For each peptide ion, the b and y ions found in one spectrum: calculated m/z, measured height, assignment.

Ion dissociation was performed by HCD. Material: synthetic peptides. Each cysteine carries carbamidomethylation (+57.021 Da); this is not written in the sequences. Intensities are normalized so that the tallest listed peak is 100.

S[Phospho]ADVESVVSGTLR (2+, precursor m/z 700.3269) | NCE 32
• 175.1190[14.0%] y1
• 239.0428[15.0%] b2
• 288.2030[4.0%] y2
• 354.0697[23.0%] b3
• 446.2722[17.0%] y4
• 453.1381[4.0%] b4
• 533.3042[43.0%] y5
• 632.3726[62.0%] y6
• 731.4410[27.0%] y7
• 818.4730[78.0%] y8
• 947.5156[100.0%] y9
• 1046.5841[40.0%] y10
• 1161.6110[9.0%] y11

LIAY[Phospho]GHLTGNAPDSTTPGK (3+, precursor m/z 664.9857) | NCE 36
• 147.1128[11.0%] y1
• 204.1343[18.0%] y2
• 227.1754[18.0%] b2
• 298.2125[1.0%] b3
• 301.1870[100.0%] y3
• 401.7007[9.0%] y8++
• 402.2347[14.0%] y4
• 503.2824[1.0%] y5
• 590.3144[13.0%] y6
• 698.3468[2.0%] y14++
• 726.8575[1.0%] y15++
• 735.3226[8.0%] b6
• 802.3941[32.0%] y8
• 848.4066[5.0%] b7
• 873.4312[7.0%] y9
• 883.8909[7.0%] y17++
• 940.4329[3.0%] y18++
• 987.4742[3.0%] y10
• 1044.4956[10.0%] y11
• 1120.5187[2.0%] b10
• 1145.5433[14.0%] y12
• 1191.5558[4.0%] b11
• 1258.6273[6.0%] y13

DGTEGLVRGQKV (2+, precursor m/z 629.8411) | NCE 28
• 118.0863[1.0%] y1
• 173.0557[7.0%] b2
• 246.1812[30.0%] y2
• 274.1034[31.0%] b3
• 374.2398[1.0%] y3
• 403.1460[7.0%] b4
• 428.7718[15.0%] y8++
• 431.2613[11.0%] y4
• 460.1674[8.0%] b5
• 493.2931[27.0%] y9++
• 507.2542[2.0%] b10++
• 543.8170[30.0%] y10++
• 571.3016[19.0%] b11++
• 572.3276[100.0%] y11++
• 573.2515[12.0%] b6
• 587.3624[32.0%] y5
• 672.3199[4.0%] b7
• 686.4308[42.0%] y6
• 799.5148[18.0%] y7
• 828.4210[18.0%] b8
• 856.5363[87.0%] y8
• 885.4424[6.0%] b9
• 985.5789[39.0%] y9
• 1013.5010[52.0%] b10
• 1086.6266[3.0%] y10
• 1141.5961[5.0%] b11